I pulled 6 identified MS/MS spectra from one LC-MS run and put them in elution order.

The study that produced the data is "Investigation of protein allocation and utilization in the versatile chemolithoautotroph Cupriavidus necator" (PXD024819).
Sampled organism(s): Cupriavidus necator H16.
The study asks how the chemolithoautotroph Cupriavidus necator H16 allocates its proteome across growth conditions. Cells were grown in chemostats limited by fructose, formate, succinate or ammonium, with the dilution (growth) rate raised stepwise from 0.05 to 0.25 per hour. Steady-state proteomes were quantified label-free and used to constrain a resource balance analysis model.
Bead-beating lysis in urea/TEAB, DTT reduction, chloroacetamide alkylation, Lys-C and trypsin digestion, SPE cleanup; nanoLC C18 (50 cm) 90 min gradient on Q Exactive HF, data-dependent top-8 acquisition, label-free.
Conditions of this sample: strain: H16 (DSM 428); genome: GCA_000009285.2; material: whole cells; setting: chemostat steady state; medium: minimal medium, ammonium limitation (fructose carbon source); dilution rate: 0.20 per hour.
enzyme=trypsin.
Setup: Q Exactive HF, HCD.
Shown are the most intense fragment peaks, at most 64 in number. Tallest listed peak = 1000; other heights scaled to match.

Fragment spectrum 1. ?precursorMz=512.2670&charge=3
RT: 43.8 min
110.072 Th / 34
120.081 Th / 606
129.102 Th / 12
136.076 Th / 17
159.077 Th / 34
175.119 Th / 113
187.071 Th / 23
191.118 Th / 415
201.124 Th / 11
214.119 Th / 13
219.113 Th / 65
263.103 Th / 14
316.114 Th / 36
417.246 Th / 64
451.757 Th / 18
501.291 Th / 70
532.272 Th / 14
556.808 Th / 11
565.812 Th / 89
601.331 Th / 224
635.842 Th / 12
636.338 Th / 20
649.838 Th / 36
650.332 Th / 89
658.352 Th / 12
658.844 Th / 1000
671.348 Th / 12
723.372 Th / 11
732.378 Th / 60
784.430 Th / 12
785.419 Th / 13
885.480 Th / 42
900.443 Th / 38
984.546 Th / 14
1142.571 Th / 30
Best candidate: AFN[+0.9840]AEVTLRDIER
Match confidence: almost certain
Modified residues: deamidation on N3 | Formula: C66H107N19O23 | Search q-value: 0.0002 | Source protein: Large ribosomal subunit protein uL15 (rplO, Q0K638) | Residues: 72-84
Peak assignments: 120.08: imm(F); 159.08: internal N[+0.9840]A-CO; 175.12: y1+; 187.07: internal N[+0.9840]A; 191.12: a2+; 201.12: internal VT; 219.11: b2+; 263.10: internal FN[+0.9840]; 316.11: internal N[+0.9840]AE; 417.25: y3+; 451.76: y7++; 501.29: y8++; 532.27: y4+; 556.81: y9-H2O++; 565.81: y9++; 601.33: y10++; 649.84: y11-H2O++; 650.33: y11-NH3++; 658.84: y11++; 671.35: y5-NH3+; 723.37: y12-H2O++; 732.38: y12++; 784.43: y6-NH3+; 885.48: y7-NH3+; 984.55: y8-NH3+

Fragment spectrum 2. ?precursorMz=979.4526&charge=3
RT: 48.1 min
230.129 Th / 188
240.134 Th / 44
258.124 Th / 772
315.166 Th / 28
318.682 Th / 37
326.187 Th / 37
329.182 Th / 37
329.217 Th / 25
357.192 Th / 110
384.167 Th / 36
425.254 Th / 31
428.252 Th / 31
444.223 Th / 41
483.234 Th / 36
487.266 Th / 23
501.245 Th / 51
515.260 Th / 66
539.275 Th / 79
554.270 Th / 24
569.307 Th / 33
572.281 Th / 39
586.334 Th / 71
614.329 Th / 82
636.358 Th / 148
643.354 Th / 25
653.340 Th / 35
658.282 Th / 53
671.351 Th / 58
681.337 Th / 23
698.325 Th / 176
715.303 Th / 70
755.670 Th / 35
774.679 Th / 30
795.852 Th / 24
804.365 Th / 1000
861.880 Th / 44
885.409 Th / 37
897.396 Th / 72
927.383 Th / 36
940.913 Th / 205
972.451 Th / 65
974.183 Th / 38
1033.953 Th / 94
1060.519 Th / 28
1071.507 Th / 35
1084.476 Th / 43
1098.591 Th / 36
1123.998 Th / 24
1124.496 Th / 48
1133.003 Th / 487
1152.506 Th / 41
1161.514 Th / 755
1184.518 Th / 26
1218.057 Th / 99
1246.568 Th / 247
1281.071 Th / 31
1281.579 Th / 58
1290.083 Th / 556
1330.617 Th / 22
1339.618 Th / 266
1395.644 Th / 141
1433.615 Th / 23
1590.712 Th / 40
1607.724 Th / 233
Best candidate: AWVSGLGPTWSADPDSC[+57.0215]APASADASFRR selected as M+1
Match confidence: almost certain
Modified residues: carbamidomethylation on C17 | Formula: C127H187N37O42S | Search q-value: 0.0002 | Source protein: Aminoglycoside phosphotransferase (H16_A0510, Q0KEB1) | Residues: 15-42
Peak assignments: 230.13: a2+; 240.13: internal APA; 258.12: b2+; 315.17: internal SGLG; 318.68: y5++; 357.19: b3+; 444.22: b4+; 483.23: b5-H2O+; 501.25: b5+; 539.28: y10++; 586.33: a6+; 614.33: b6+; 636.36: y5+; 643.35: a7+; 653.34: b7-H2O+; 658.28: internal PTWSAD; 671.35: b7+; 698.33: y13++; 795.85: y15-NH3++; 804.37: y15++; 861.88: y16++; 897.40: y17++; 940.91: y18++; 1033.95: y19++; 1060.52: y10-NH3+; 1084.48: y20++; 1124.00: y21-H2O++; 1124.50: y21-NH3++; 1133.00: y21++; 1152.51: y22-H2O++; 1161.51: y22++; 1218.06: y23++; 1246.57: y24++; 1281.07: y25-H2O++; 1281.58: y25-NH3++; 1290.08: y25++; 1330.62: y26-H2O++; 1339.62: y26++; 1395.64: y13+; 1607.72: y15+

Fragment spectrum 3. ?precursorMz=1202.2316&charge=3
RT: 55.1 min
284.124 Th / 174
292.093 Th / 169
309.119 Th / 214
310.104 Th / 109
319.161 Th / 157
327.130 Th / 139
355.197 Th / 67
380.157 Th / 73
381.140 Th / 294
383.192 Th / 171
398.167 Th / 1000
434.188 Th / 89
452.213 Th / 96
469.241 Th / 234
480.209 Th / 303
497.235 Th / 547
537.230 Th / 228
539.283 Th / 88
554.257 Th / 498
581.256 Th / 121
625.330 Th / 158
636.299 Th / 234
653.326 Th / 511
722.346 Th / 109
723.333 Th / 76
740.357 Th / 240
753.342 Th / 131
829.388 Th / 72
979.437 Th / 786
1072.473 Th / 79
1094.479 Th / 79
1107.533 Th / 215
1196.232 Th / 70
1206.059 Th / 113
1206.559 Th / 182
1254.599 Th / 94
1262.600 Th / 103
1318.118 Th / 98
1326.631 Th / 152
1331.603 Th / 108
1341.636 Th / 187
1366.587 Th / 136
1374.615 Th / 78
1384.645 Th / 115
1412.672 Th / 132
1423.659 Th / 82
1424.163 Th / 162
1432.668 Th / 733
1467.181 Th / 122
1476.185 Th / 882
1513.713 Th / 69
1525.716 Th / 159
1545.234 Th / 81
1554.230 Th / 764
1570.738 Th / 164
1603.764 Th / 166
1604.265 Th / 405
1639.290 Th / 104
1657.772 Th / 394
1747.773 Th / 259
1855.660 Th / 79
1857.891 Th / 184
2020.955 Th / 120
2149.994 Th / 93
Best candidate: NPDAVGVSPDQLNFEYSISGTASFKPETAFDDGK selected as M+1
Match confidence: almost certain
Modified residues: none | Formula: C159H235N39O57 | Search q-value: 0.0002
Peak assignments: 284.12: internal PDA; 309.12: b3-H2O+; 310.10: b3-NH3+; 319.16: y3+; 327.13: b3+; 355.20: internal KPE; 380.16: b4-H2O+; 381.14: b4-NH3+; 383.19: internal PDAV; 398.17: b4+; 434.19: y4+; 469.24: a5+; 480.21: b5-NH3+; 497.24: b5+; 537.23: b6-NH3+; 539.28: internal PDAVGV; 554.26: b6+; 581.26: y5+; 625.33: a7+; 636.30: b7-NH3+; 653.33: b7+; 722.35: b8-H2O+; 723.33: b8-NH3+; 740.36: b8+; 753.34: y7+; 829.39: y16++; 979.44: y9+; 1107.53: y10+; 1196.23: parent-NH3+++; 1206.06: y22++; 1206.56: y22++ isotope; 1254.60: y11+; 1262.60: y23++; 1318.12: y24-NH3++; 1326.63: y24++; 1341.64: y12+; 1412.67: y13+; 1423.66: y26-H2O++; 1424.16: y26-NH3++; 1432.67: y26++; 1467.18: y27-H2O++; 1476.19: y27++; 1513.71: y14+; 1525.72: y28++; 1545.23: y29-H2O++; 1554.23: y29++; 1570.74: y15+; 1603.76: y30++; 1604.27: y30++ isotope; 1639.29: y31++; 1657.77: y16+; 1857.89: y18+; 2020.96: y19+; 2149.99: y20+

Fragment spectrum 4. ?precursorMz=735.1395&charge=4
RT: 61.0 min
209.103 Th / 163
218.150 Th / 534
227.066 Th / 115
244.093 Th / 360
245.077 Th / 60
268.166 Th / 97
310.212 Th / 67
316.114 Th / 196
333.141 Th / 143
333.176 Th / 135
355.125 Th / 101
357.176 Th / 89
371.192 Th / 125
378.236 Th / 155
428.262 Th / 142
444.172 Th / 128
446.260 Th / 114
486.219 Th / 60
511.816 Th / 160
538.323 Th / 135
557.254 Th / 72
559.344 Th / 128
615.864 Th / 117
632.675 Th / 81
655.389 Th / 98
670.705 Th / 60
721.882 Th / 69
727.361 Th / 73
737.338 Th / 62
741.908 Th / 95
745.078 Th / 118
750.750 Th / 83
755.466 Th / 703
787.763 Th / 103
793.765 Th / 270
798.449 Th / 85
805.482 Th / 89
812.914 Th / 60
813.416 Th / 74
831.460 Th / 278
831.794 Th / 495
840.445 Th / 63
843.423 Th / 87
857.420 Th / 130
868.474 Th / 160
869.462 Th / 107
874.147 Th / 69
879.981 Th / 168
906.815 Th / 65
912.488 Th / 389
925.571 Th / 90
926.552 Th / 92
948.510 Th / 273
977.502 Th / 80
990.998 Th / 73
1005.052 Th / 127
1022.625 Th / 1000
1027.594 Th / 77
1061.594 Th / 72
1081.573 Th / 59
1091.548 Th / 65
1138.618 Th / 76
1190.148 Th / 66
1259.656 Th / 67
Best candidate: AEDQLEQLIHYIHDAHPGIPVILDAK selected as M+2
Match confidence: almost certain
Modified residues: none | Formula: C133H207N35O40 | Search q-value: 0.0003 | Source protein: Orotidine 5'-phosphate decarboxylase (pyrF, Q0K6Y9) | Residues: 70-95
Peak assignments: 209.10: internal AH; 218.15: y2+; 227.07: internal ED-H2O; 244.09: internal DQ; 245.08: internal ED; 268.17: internal PGI; 310.21: internal IPV; 316.11: b3+; 333.18: y3+; 357.18: internal DQL; 371.19: internal QLE; 378.24: y7++; 444.17: b4+; 446.26: y4+; 486.22: internal EDQL; 511.82: y10++; 538.32: internal PVILD; 557.25: b5+; 559.34: y5+; 615.86: y12++; 632.68: y17+++; 741.91: y14++; 750.75: y20+++; 755.47: y7+; 793.77: y21+++; 798.45: y15++; 831.46: y22+++; 831.79: y22+++ isotope; 874.15: y23+++; 879.98: y16++; 912.49: y24+++; 925.57: y9+; 948.51: y17++; 1005.05: y18++; 1022.63: y10+; 1061.59: y19++; 1190.15: y21++

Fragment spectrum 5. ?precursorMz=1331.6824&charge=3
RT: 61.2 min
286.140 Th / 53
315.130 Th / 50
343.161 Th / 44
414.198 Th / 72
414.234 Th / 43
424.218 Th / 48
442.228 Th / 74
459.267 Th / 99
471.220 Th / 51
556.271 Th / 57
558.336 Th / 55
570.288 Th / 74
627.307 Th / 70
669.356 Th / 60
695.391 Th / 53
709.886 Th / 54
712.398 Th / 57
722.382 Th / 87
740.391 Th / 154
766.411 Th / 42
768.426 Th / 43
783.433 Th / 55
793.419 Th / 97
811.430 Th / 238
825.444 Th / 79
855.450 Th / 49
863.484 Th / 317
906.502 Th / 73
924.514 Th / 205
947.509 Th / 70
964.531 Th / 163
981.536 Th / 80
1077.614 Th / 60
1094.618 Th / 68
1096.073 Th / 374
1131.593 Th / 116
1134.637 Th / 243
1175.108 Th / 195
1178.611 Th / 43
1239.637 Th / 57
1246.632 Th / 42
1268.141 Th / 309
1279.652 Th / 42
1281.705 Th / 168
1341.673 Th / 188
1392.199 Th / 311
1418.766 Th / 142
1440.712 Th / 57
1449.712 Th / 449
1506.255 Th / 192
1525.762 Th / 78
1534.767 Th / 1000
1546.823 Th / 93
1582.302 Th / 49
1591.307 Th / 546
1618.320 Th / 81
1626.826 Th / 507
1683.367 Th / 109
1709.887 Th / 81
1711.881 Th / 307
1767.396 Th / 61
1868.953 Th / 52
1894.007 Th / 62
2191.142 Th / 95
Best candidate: GVVGEQGLALGIDTFGESAPAEALYQHFGLTPAHVAAAAR selected as M+1
Match confidence: almost certain
Modified residues: none | Formula: C179H275N49O55 | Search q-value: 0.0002 | Source protein: Transketolase, chromosomal (cbbTC, P21725) | Residues: 625-664
Peak assignments: 286.14: internal VGE; 315.13: internal GEQ; 414.20: internal VGEQ; 414.23: a5+; 424.22: b5-H2O+; 442.23: b5+; 459.27: y5+; 558.34: y6+; 570.29: b6+; 627.31: b7+; 695.39: y7+; 709.89: y14++; 712.40: a8+; 722.38: b8-H2O+; 740.39: b8+; 783.43: a9+; 793.42: b9-H2O+; 811.43: b9+; 855.45: y16++; 863.48: y9+; 906.50: b10-H2O+; 924.51: b10+; 947.51: y18++; 964.53: y10+; 981.54: b11+; 1077.61: y11+; 1094.62: b12+; 1096.07: y21++; 1131.59: y22++; 1134.64: y12+; 1175.11: y23++; 1239.64: y24++; 1268.14: y25++; 1281.71: y13+; 1341.67: y26++; 1392.20: y27++; 1418.77: y14+; 1449.71: y28++; 1506.26: y29++; 1525.76: y30-H2O++; 1534.77: y30++; 1546.82: y15+; 1582.30: y31-H2O++; 1591.31: y31++; 1618.32: y32-NH3++; 1626.83: y32++; 1683.37: y33++; 1709.89: y16+; 1711.88: y34++; 1767.40: b35++; 1868.95: y37++; 1894.01: y18+; 2191.14: y21+

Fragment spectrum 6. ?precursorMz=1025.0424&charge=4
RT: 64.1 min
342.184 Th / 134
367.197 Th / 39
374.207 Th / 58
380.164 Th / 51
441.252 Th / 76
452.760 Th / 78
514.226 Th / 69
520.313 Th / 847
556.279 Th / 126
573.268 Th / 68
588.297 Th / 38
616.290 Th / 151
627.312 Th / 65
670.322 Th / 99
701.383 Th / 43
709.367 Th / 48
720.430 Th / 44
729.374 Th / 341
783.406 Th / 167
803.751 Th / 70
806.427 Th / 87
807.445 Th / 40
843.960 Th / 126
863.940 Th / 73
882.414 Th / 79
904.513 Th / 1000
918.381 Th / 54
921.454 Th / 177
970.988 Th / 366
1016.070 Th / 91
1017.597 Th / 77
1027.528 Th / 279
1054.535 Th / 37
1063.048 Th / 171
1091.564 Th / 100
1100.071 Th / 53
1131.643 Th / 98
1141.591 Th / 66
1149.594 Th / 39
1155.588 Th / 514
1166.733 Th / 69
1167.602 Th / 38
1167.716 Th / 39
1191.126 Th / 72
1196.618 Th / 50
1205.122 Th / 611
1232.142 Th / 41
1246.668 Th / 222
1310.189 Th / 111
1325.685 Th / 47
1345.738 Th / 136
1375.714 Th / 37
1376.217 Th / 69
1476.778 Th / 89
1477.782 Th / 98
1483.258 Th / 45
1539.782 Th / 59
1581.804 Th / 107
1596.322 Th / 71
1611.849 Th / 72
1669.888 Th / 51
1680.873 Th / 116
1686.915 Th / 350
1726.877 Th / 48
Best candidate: TFMVHIPYRGAGPALN[+0.9840]DVLAGQVPIMVDNLPSSIPYIK selected as M+2
Match confidence: highly likely
Modified residues: deamidation on N16 | Formula: C188H296N46O52S2 | Source protein: Probable extra-cytoplasmic solute receptor (H16_A0592, Q0KE31) | Residues: 175-212
Peak assignments: 342.18: internal PIM; 374.21: internal IPY; 380.16: b3+; 441.25: internal VPIM; 452.76: y8++; 520.31: y4+; 556.28: internal PIMVD; 588.30: a5+; 616.29: b5+; 670.32: internal PIMVDN; 701.38: a6+; 720.43: y6+; 729.37: b6+; 803.75: b23+++; 806.43: b15++; 843.96: y15++; 863.94: b16++; 904.51: y8+; 921.45: b17++; 970.99: b18++; 1017.60: y9+; 1027.53: b19++; 1054.54: b20-NH3++; 1063.05: b20++; 1091.56: b21++; 1131.64: y10+; 1155.59: b22++; 1196.62: b23-NH3++; 1205.12: b23++; 1246.67: y11+; 1310.19: b25++; 1345.74: y12+; 1375.71: b26++; 1376.22: b26++ isotope; 1476.78: y13+; 1477.78: y13+ isotope; 1539.78: b29++; 1596.32: b30++; 1611.85: b15+; 1669.89: y15-NH3+; 1686.92: y15+; 1726.88: b16+